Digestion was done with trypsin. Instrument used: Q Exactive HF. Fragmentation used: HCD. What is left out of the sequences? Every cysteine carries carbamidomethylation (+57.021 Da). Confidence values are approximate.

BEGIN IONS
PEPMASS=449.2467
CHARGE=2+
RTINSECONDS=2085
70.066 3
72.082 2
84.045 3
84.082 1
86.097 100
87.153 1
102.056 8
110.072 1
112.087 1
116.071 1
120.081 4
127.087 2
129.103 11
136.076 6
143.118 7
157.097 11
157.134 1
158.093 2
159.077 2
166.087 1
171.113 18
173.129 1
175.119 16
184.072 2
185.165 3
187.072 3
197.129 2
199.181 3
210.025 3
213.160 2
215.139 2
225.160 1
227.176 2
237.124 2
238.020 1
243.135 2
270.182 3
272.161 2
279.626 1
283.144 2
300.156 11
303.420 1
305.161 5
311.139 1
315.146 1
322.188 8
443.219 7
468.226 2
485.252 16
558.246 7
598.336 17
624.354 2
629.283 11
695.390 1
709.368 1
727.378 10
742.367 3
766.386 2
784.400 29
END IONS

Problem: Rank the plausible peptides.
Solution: LGELYFR
Match probability: 99%

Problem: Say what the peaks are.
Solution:
84.045	imm. E-H2O
86.097	imm. L/I
102.056	imm. E
112.087	imm. R-NH3
120.081	imm. F
136.076	imm. Y
143.118	a2
158.093	y1-NH3
159.077	internal GE-CO
171.113	b2
175.119	y1
187.072	internal GE
215.139	internal EL-CO
243.135	internal EL
272.161	a3
283.144	internal YF-CO
300.156	b3
305.161	y2-NH3
311.139	internal YF
322.188	y2
468.226	y3-NH3
485.252	y3
598.336	y4
709.368	y5-H2O
727.378	y5
766.386	y6-H2O
784.400	y6

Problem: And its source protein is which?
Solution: Uncharacterized protein (NITINOP_3300, A0A0S4KY70), residues 53 to 59.

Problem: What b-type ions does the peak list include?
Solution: b2 and b3.

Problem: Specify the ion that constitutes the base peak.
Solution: The identity of the m/z 86.097 peak is imm. L/I: the immonium ion of leucine or isoleucine.

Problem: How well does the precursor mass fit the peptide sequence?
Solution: The computed m/z is 449.2451; the error is therefore +3.6 ppm.